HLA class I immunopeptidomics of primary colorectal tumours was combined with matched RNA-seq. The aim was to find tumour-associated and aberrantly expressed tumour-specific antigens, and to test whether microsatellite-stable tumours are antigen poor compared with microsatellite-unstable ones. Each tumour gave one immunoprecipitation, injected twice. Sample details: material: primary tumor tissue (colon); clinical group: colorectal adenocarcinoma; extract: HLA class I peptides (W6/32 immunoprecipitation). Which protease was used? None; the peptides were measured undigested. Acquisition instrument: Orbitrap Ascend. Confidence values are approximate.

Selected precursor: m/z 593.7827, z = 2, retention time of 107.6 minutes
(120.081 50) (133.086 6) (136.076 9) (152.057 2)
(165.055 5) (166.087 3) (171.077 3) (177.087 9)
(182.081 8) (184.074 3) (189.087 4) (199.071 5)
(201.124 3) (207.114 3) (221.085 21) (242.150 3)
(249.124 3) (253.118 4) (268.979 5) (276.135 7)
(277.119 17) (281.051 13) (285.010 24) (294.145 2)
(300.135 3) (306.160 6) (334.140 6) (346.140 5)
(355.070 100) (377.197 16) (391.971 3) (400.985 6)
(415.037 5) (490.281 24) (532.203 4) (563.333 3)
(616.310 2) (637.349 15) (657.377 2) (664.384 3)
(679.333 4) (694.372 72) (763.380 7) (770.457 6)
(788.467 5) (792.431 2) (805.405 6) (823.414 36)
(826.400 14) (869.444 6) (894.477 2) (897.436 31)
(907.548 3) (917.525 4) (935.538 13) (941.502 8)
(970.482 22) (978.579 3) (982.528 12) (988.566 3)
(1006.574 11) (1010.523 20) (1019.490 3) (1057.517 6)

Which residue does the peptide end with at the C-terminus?
Methionine [M].

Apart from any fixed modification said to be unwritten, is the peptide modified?
The answer is no.

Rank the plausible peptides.
- ESFEGFIARM [high, 99%]

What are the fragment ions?
120.081 imm. F, 189.087 a2, 199.071 b2-H2O, 306.160 y2, 334.140 int. FEG, 346.140 b3-H2O, 377.197 y3, 490.281 y4, 532.203 b5-H2O, 637.349 y5, 694.372 y6, 805.405 y7-H2O, 823.414 y7, 970.482 y8, 1019.490 b9-H2O, 1057.517 y9

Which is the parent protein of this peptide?
Centrosomal protein of 78 kDa (CEP78, Q5JTW2), residues 643 to 652.

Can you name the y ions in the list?
y2, y3, y4, y5, y6, y7, y8 and y9.